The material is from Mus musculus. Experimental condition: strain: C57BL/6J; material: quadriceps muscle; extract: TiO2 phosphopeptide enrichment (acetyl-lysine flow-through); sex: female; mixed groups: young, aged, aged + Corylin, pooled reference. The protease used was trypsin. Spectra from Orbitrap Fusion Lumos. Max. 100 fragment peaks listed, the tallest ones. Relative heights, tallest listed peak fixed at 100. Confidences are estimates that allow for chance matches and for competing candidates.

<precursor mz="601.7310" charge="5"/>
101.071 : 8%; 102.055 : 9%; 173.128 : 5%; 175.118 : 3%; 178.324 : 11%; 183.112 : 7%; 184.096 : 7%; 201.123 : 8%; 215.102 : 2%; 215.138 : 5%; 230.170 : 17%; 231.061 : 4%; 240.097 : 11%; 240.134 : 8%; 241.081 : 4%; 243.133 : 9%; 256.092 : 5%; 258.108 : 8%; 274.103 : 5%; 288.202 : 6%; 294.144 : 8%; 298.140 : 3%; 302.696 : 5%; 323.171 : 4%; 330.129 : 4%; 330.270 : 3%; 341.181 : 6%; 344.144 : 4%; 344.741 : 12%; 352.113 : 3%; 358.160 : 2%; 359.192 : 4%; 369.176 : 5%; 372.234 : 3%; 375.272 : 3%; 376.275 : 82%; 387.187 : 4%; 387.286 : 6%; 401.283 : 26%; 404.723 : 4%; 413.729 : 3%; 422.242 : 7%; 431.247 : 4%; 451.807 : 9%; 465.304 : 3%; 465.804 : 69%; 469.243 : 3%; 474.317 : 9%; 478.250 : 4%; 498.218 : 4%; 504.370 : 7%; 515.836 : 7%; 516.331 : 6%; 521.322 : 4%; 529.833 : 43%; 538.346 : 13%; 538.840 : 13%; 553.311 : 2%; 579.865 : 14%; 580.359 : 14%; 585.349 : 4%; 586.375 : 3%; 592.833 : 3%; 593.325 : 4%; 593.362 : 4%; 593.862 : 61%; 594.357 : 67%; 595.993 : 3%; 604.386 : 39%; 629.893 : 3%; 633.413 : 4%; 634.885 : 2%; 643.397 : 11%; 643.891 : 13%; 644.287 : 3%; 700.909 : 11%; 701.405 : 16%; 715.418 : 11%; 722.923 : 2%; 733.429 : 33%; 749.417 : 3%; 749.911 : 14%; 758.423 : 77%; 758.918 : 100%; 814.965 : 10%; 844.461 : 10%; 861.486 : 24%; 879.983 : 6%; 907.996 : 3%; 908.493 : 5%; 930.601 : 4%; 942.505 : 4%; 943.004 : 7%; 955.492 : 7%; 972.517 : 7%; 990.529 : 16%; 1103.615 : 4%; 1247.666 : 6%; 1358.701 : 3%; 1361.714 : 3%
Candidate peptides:
* [TMT6plex]-TK[TMT6plex]LEQQVDDLEGSLEQEK[Succinyl]K[TMT6plex] 90%
Bond coverage: 17 of 18 | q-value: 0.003 | Observed mass: 3003.619 Da
Fragment ions:
758.918	b9++ M+1
376.275	y1
758.423	b9++
465.804	b4++
593.862	b6++
529.833	b5++
604.386	y2
733.429	y3
401.283	b3++
861.486	y4
230.170	cleaved tag
701.405	b8++ M+1
990.529	y5
749.911	b9-NH3++
344.741	b2++
240.097	internal EQ-H2O
715.418	y3-H2O
700.909	b8++
643.397	b7++
814.965	b10++
844.461	y4-NH3
102.055	imm. E
243.133	internal LE
201.123	internal SL
258.108	internal EQ
101.071	imm. Q
972.517	y5-H2O
943.004	b13-NH3++
422.242	y4-H2O++
183.112	internal SL-H2O
1247.666	y8
302.696	y2++
274.103	internal EGS
215.138	internal LE-CO
908.493	b12++ M+1
173.128	internal SL-CO
256.092	internal EGS-H2O
330.129	internal VDD
387.187	internal LEGS
585.349	b6-NH3++
942.505	b13-H2O++
231.061	internal DD
431.247	y4++
1103.615	y6
344.144	internal DDL
930.601	b4
521.322	b5-NH3++
749.417	b9-H2O++
1358.701	y9-H2O
907.996	b12++
586.375	y2-H2O
634.885	b7-NH3++
358.160	internal EK[Succinyl]
215.102	internal VD